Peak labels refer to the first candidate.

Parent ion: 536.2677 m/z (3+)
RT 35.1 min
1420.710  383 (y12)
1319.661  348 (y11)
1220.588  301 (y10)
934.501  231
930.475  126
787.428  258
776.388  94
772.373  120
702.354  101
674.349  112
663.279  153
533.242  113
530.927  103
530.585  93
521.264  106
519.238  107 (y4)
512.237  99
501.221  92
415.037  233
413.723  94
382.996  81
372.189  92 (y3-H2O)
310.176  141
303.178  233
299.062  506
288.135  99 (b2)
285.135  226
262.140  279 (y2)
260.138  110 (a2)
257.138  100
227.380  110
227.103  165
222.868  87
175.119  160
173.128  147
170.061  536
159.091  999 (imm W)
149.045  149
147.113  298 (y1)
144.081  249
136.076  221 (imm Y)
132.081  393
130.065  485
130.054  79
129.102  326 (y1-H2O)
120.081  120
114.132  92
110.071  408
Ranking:
1. WTVYREPGVEQDK (confidence 0.99)
Elemental formula: C72H107N19O23; Calculated mass: 1605.7787 Da; Share of listed intensity explained: 35%; Bonds covered: 6 of 12; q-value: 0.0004; Taxon: Homo sapiens; Neutral mass: 1605.781 Da

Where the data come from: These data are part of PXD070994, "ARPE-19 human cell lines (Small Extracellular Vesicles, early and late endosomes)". The origin of the sample is Homo sapiens. Conditions of this sample: strain: ARPE-19; material: late endosomes; genotype: wild type. Proteins were subjected to digestion with trypsin. Measured on Q Exactive HF.